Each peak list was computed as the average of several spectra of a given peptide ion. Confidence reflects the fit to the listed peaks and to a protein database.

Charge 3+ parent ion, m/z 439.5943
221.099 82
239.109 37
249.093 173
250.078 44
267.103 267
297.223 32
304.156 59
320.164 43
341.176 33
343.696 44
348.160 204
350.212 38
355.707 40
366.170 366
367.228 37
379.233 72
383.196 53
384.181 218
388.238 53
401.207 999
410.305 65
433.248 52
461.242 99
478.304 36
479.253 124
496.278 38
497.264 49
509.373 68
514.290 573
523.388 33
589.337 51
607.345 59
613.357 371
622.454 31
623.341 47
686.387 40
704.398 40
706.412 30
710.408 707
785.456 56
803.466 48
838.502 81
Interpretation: EHVIKPVIPER
Estimated confidence: almost certain
Molecular formula: C60H101N17O16; Calculated mass: 1315.7612 Da; Explained intensity: 87%; Order not shown by the fragments: E1-H2, E10-R11
Fragment assignments:
y2	304.156
y3	401.207
y4	514.290
y5	613.357
y6	710.408
y6^2	355.707
y7	838.502
b2	267.103
b3	366.170
b4	479.253
b5	607.345
b6	704.398
b7	803.466
y3-18	383.196
y3-17	384.181
y4-18	496.278
y4-17	497.264
b2-18	249.093
b3-18	348.160
b4-18	461.242
b5-18	589.337
b6-18	686.387
b6-18^2	343.696
b7-18	785.456
a2	239.109
HVI internal	350.212
HVIK internal	478.304

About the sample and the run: Sample organism: Zea mays. Method used for fragmentation: CID.